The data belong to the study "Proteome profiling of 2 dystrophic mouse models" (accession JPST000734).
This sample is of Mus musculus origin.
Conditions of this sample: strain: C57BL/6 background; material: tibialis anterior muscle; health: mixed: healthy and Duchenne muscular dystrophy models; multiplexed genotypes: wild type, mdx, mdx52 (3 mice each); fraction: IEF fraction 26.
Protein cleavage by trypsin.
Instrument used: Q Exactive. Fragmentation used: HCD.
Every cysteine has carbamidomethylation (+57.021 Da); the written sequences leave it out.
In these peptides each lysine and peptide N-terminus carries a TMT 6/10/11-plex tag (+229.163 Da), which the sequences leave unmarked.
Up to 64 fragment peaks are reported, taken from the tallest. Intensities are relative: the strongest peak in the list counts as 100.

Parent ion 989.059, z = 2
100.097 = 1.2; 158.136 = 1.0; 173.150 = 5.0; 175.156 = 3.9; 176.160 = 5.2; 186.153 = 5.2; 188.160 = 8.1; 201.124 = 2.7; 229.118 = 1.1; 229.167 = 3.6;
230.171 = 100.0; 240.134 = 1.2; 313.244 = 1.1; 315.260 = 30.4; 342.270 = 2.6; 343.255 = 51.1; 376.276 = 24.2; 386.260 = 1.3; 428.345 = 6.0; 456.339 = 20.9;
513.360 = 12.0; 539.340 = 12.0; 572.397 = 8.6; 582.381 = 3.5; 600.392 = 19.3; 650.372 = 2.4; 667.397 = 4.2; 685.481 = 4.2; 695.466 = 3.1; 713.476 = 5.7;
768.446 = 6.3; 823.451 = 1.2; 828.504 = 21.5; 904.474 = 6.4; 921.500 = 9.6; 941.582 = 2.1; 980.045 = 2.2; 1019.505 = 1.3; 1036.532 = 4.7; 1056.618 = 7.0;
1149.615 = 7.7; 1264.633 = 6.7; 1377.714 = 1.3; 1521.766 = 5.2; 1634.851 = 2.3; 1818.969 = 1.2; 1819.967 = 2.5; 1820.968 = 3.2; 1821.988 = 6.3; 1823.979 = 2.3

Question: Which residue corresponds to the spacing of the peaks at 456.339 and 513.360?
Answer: Subtraction gives 57.021, which matches the residue mass of glycine (G) (57.021).

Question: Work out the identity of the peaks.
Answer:
* 376.276 = y1+
* 539.340 = y2+
* 667.397 = y3+
* 768.446 = y4+
* 921.500 = y5+
* 1036.532 = y6+
* 1149.615 = y7+
* 1264.633 = y8+
* 1377.714 = y9+
* 1521.766 = y11+
* 1634.851 = y12+
* 343.255 = b1+
* 456.339 = b2+
* 513.360 = b3+
* 600.392 = b4+
* 713.476 = b5+
* 828.504 = b6+
* 941.582 = b7+
* 1056.618 = b8+
* 650.372 = y3-NH3+
* 904.474 = y5-NH3+
* 1019.505 = y6-NH3+
* 582.381 = b4-H2O+
* 695.466 = b5-H2O+
* 315.260 = a1+
* 428.345 = a2+
* 572.397 = a4+
* 685.481 = a5+
* 980.045 = p-H2O++
* 201.124 = internal-SI
* 229.118 = internal-ID
* 230.171 = whole tag

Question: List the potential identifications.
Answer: LLGSIDIDH[+15.9949]TQYK
Chance of being right: 90%

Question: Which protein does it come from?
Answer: Myosin-2 (Myh2, G3UW82), residues 752 to 764 (not unique: other genes encoding it, 3).

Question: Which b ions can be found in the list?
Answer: b1, b2, b3, b4, b5, b6, b7 and b8.

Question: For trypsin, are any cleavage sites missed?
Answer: None were missed.

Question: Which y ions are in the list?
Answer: y1, y2, y3, y4, y5, y6, y7, y8, y9, y11 and y12.